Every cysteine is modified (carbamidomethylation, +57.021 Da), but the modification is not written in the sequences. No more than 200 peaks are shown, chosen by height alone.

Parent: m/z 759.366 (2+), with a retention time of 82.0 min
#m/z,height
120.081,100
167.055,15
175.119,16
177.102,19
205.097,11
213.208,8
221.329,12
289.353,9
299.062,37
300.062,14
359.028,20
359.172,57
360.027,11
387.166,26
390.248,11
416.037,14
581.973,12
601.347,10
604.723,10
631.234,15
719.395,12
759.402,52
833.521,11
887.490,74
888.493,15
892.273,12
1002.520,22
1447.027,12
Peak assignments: y1 (175.119), y3 (390.248), y6 (719.395), y8 (887.490), y9 (1002.520), b4 (387.166), b6 (631.234), a4 (359.172), internal-GF-CO (177.102), internal-GF (205.097), F immonium (120.081), y8 isotope (888.493)
Best candidate: [-17.0265]-QAGFEDPATEVSKR (prob. 0.90)
PTMs: cyclisation to pyroglutamate on the N-terminus; Protein match: Uncharacterized protein (CHLRE_13g581600v5, A8HTX7); Residues: 126-139; Organism: Chlamydomonas reinhardtii; Order not shown by the fragments: Q1-F4, P7-A8, T9-V11, S12-K13

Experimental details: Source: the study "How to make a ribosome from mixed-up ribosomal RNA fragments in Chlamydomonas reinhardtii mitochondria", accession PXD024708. Taxon: Chlamydomonas reinhardtii. The study characterises the mitochondrial ribosome of the green alga Chlamydomonas reinhardtii by biochemistry, cryo-EM, cryo-ET and amiRNA knockdowns. Mitoribosomes were isolated from purified mitochondria by sucrose density gradients, and gradient fractions were analysed by nanoLC-MS/MS to identify their protein composition. Only one run is deposited here. The proteins underwent trypsin digestion. Spectra were acquired on Q Exactive.